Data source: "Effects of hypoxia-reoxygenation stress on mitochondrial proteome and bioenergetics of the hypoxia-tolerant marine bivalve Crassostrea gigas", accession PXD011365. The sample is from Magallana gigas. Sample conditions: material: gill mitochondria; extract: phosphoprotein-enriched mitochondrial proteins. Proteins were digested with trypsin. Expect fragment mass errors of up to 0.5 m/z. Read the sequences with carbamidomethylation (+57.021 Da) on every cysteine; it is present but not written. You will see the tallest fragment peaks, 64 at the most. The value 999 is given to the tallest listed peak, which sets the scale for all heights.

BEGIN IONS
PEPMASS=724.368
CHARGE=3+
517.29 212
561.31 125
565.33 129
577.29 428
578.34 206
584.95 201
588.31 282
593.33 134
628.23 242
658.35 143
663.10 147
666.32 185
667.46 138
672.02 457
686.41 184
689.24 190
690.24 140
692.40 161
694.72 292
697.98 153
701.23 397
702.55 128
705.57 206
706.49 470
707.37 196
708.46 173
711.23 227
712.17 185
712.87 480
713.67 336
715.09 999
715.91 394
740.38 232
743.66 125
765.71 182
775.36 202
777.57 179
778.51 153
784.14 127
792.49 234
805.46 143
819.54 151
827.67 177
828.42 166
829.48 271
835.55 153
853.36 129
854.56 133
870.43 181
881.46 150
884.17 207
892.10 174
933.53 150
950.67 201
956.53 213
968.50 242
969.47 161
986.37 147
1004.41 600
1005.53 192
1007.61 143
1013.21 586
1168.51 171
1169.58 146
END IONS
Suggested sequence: SMHELFAGLNNQQLAEQIK
Conf.: 0.99
Close rivals: none found
PTMs: none
Calculated monoisotopic mass: 2170.0841 Da
Backbone bonds with an ion: 7 of 18
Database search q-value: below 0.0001
Fragment ions: 517.29 [y4]; 588.31 [y5]; 701.23 [y6]; 829.48 [y7]; 593.33 [y10^2]; 986.37 [b9]; 672.02 [b12^2]; 792.49 [b14^2]; 956.53 [b17^2]; 1013.21 [b18^2]